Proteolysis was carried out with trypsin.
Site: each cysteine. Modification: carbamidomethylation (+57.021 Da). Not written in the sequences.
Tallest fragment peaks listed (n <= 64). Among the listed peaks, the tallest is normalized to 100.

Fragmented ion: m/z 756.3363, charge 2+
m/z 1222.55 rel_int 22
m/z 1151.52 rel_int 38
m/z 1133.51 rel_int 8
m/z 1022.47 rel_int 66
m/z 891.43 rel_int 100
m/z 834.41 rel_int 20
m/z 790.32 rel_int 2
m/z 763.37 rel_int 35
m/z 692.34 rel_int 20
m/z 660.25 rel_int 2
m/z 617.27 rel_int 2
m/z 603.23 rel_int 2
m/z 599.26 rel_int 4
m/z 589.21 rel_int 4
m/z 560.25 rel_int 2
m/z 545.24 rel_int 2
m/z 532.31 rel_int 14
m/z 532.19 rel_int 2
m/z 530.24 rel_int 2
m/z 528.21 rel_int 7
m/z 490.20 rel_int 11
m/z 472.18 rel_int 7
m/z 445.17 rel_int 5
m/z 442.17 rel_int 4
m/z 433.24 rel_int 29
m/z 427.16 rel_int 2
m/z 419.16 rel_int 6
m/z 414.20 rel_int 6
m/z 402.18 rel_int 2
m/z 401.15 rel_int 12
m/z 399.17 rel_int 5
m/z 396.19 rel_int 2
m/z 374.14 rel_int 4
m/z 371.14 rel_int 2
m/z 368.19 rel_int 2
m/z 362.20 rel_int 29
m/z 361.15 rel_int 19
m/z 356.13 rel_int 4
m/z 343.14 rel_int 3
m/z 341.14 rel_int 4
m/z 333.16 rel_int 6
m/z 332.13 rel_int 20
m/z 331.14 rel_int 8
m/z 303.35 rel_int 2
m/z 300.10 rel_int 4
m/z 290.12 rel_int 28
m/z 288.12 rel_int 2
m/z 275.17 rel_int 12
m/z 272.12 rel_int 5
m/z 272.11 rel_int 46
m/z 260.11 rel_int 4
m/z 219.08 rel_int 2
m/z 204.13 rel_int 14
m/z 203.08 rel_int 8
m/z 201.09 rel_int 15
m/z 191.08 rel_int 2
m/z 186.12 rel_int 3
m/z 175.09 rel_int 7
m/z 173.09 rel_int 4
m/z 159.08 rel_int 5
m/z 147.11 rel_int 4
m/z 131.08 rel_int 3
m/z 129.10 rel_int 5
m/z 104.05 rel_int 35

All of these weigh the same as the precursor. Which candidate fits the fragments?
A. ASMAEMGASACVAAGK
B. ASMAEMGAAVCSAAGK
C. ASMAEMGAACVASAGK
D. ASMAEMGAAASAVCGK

Option C, ASMAEMGAACVASAGK.

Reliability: 0.99
Matched peaks:
mz,ion
891.43,y10
1022.47,y11
272.11,b3-18
1151.52,y12
104.05,imm. M
763.37,y8
433.24,y5
362.20,y4
290.12,b3
1222.55,y13
834.41,y9
692.34,y7
332.13,int MAE
361.15,b4
201.09,int AE
532.31,y6
204.13,y2
275.17,y3
490.20,b5
203.08,int MA
1133.51,y12-18
331.14,int ACV
472.18,b5-18
175.09,int MA-28
419.16,int SMAE
333.16,a4
159.08,b2
129.10,y1-18
260.11,int CV
173.09,int AE-28
147.11,y1
131.08,a2
343.14,b4-18
186.12,y2-18
219.08,int SM
603.23,b6-18
402.18,int AACV
191.08,int SM-28
660.25,b7-18